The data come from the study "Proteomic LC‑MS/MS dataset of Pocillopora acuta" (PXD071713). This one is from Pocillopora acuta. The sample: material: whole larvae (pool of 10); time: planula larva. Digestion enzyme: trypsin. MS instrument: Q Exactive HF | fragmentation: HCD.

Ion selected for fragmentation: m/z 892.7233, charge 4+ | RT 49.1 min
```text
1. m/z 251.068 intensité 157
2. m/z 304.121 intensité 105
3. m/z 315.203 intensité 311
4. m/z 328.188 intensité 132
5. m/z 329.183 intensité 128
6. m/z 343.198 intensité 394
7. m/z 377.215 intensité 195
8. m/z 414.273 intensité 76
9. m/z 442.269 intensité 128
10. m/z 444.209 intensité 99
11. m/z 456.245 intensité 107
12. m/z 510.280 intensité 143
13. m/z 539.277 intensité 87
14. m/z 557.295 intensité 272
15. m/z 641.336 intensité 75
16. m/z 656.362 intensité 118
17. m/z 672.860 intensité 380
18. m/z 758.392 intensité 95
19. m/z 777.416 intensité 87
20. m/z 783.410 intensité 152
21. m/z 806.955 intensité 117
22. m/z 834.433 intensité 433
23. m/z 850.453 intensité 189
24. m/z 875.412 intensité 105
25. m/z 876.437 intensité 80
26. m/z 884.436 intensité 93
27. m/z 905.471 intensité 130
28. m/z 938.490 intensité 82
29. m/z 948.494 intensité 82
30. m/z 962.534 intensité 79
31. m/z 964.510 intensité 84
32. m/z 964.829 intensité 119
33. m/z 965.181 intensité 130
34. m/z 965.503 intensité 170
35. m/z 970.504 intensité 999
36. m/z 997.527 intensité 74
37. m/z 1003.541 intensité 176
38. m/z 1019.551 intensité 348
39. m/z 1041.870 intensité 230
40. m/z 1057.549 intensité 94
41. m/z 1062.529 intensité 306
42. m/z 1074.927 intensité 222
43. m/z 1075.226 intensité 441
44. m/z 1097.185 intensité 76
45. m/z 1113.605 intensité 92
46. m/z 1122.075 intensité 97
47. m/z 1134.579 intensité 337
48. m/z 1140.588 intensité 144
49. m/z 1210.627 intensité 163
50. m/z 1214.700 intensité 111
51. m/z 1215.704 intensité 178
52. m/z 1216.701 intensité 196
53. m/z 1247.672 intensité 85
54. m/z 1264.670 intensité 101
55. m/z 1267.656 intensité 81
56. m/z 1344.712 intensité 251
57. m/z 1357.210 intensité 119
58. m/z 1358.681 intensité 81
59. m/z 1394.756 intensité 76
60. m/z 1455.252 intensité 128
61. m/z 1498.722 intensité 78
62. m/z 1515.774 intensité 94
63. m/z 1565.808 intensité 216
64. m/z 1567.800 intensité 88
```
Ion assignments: {"377.215": "y3", "777.416": "y7", "834.433": "y8", "962.534": "y9", "1019.551": "y10", "510.280": "y10(2+)", "1134.579": "y11", "1247.672": "y12", "1344.712": "y13", "672.860": "y13(2+)", "1515.774": "y15", "758.392": "y15(2+)", "850.453": "y17(2+)", "1113.605": "y22(2+)", "1357.210": "y27(2+)", "1455.252": "y29(2+)", "970.504": "y29(3+)", "1003.541": "y30(3+)", "1041.870": "y31(3+)", "343.198": "b4", "442.269": "b5", "557.295": "b6", "656.362": "b7", "1394.756": "b29(2+)", "948.494": "y19-H2O(2+)", "539.277": "b6-H2O", "1264.670": "b26-H2O(2+)", "315.203": "a4", "414.273": "a5", "328.188": "internal IVD"}
Match: TGAIVDVPVGEGMLGRVVDALGNPIDGKGTLADTTR selected as M+3
How sure: 90%
Modifications: none
Molecular formula: C152H258N44O52S
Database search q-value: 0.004
From protein: ATP synthase subunit alpha (PMEA_00011103, A0AAU9VMV7)
Observed mass: 3566.864 Da (M+3 peak)
Order not shown by the fragments: T1-I4, P8-V9, G10-L14, G15-D19, A20-L21, G22-N23, T30-D33, T34-R36